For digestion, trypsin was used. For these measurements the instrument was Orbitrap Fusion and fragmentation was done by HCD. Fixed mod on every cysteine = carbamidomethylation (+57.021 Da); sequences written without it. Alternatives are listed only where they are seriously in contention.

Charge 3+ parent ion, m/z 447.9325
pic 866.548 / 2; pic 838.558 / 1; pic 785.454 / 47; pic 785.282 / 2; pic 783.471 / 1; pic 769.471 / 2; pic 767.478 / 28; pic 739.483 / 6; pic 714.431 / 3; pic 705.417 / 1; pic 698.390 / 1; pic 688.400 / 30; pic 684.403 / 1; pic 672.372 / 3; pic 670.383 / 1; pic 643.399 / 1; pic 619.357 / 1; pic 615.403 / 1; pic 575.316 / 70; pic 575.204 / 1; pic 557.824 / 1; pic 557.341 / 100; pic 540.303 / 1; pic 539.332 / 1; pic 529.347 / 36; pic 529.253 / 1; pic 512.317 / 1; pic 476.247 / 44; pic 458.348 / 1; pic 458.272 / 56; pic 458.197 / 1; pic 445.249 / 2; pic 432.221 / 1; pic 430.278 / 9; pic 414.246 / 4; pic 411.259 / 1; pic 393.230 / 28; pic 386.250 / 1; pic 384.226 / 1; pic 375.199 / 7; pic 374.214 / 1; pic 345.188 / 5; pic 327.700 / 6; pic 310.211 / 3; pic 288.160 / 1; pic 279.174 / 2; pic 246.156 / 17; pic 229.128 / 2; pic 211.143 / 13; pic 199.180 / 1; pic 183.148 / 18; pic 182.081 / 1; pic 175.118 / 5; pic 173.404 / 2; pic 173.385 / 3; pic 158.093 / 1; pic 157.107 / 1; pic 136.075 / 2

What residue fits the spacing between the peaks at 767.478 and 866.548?
The match is valine (V): gap 99.070, residue mass 99.068.

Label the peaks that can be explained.
175.118 y1 +R, 246.156 y2 +A, 375.199 y3 +E, 476.247 y4 +T, 575.316 y5 +V, 288.160 y5++, 688.400 y6 +L, 785.454 y7 +P, 393.230 y7++, 345.188 b3 +RST, 458.272 b4 +L, 557.341 b5 +V, 279.174 b5++, 327.700 b6++ +P, 767.478 b7 +L, 866.548 b8 +V, 157.107 y1-H2O, 158.093 y1-NH3, 229.128 y2-NH3, 670.383 y6-H2O, 384.226 y7-H2O++, 539.332 b5-H2O, 540.303 b10-NH3++, 430.278 a4, 529.347 a5, 739.483 a7, 183.148 int. PL-CO, 211.143 int. PL, 310.211 int. LVP, 411.259 int. TLVP

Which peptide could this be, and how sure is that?
RSTLVPLVTEAR (confidence 99%)